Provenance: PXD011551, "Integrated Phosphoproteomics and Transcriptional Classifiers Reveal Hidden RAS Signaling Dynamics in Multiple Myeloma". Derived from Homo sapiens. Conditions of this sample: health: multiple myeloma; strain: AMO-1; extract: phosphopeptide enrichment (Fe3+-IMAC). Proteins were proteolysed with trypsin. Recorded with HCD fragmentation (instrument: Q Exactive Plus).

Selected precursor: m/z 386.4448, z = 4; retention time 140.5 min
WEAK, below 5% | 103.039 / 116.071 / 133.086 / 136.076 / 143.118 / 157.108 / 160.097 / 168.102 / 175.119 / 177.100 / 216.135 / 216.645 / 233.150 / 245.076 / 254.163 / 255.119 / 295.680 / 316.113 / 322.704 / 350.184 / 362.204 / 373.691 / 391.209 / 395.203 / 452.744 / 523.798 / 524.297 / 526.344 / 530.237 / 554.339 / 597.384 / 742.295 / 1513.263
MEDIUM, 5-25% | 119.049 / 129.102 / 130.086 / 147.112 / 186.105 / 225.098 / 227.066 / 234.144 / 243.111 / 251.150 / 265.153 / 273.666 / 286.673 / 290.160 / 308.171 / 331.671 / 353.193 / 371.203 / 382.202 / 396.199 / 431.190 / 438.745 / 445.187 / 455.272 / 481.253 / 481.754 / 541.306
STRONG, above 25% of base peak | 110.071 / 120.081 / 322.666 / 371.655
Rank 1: RRFS(ph)DFLGLHSK
Match confidence: 99%
PTMs: phosphorylation on S4 | Elemental formula: C66H104N21O20P | Matched intensity: 70% | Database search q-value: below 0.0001 | Source protein: Sorting nexin-2 (SNX2, O60749) | Species: Homo sapiens | Neutral mass: 1541.750 Da
Peak labels: 110.071 (Imm-H); 120.081 (Imm-F); 129.102 (y1-H2O); 130.086 (y1-NH3); 147.112 (y1); 157.108 (b2++); 177.100 (y3-H2O++); 186.105 (y3++); 216.135 (y2-H2O); 225.098 (internal-HS); 234.144 (y2); 251.150 (internal-LH); 265.153 (b4-H3PO4++); 308.171 (internal-GLH); 322.666 (b5-H3PO4++); 353.193 (y3-H2O); 371.203 (y3); 371.655 (b5++); 395.203 (internal-GLHS); 396.199 (b6-H3PO4++); 445.187 (b6++); 452.744 (b7-H3PO4++); 481.253 (b8-H3PO4++); 481.754 (b8-H3PO4++ M+1); 530.237 (b8++); 541.306 (y5); 742.295 (b5)